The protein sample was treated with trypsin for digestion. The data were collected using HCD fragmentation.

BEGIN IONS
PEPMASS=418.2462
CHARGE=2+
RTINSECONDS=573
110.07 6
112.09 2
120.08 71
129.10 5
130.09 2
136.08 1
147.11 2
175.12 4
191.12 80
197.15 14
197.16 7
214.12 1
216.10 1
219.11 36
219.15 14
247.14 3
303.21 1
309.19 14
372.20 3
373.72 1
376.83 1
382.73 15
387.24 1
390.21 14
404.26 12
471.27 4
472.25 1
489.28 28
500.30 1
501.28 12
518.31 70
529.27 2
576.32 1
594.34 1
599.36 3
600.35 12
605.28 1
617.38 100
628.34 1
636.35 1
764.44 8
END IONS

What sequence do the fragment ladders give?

The neutral mass is 834.478 Da for the 2+ precursor at m/z 418.2462.

The y series is read from the C-terminus and starts from water plus a proton (19.018):
y1 147.11: +128.09 = K
y2 303.21: +156.10 = R
y3 404.26: +101.05 = T
y4 518.31: +114.05 = N
y5 617.38: +99.07 = V
y6 764.44: +147.06 = F
Going from the last y ion to the whole peptide (MH+): 71.05 = A

With a calculated mass of 834.471 Da, AFVNTRK is the matched peptide.

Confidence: 0.99
Peak labels: {"112.09": "immonium R-NH3", "120.08": "immonium F", "129.10": "y1-H2O", "130.09": "y1-NH3", "147.11": "y1", "191.12": "a2", "214.12": "int(VN)", "216.10": "int(NT)", "219.11": "b2", "219.15": "int(FV-CO)", "247.14": "int(FV)", "303.21": "y2", "309.19": "y5(2+)", "372.20": "int(NTR)", "373.72": "y6-H2O(2+)", "382.73": "y6(2+)", "387.24": "y3-NH3", "404.26": "y3", "471.27": "int(VNTR)", "500.30": "y4-H2O", "501.28": "y4-NH3", "518.31": "y4", "599.36": "y5-H2O", "600.35": "y5-NH3", "617.38": "y5", "764.44": "y6"}